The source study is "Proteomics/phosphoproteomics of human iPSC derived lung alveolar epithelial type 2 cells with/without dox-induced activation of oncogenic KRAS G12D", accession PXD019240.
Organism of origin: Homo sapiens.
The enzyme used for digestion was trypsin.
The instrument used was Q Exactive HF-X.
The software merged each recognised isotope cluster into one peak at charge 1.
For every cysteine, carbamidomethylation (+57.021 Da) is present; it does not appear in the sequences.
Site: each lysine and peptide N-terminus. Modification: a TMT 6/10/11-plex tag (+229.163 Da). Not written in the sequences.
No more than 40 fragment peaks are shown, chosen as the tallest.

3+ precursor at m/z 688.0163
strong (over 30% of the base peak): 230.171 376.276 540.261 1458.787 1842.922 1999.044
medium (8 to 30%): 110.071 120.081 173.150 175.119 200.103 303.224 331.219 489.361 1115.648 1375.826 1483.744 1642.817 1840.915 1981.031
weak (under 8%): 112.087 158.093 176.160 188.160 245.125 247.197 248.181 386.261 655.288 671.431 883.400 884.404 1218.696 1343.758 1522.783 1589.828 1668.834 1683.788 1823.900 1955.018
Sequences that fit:
* TM[Oxidation]TQKDVEDMFSR: 99%
PTMs: oxidation on M2
Chemical formula: C81[13C]8H146N20[15N]2O29S2
Calculated monoisotopic mass: 2061.0277 Da
Precursor error: -0.3 ppm
Intensity explained: 42%
Protein's organism: Homo sapiens
Precursor neutral mass: 2061.027 Da
Residues the ladder does not order: M2-T3, Q4-D6, V7-E8, M10-S12
Ions assigned: 175.12 -> y1 | 540.26 -> y4 | 655.29 -> y5 | 883.40 -> y7 | 1483.74 -> y10 | 331.22 -> b1 | 1522.78 -> b9 | 158.09 -> y1-NH3 | 245.13 -> y2-NH3 | 1115.65 -> b6-CH4SO | 1343.76 -> b8-CH4SO | 1458.79 -> b9-CH4SO | 1589.83 -> b10-CH4SO | 303.22 -> a1 | 112.09 -> immonium R-NH3 | 120.08 -> immonium F | 230.17 -> tag ion | 884.40 -> y7 13C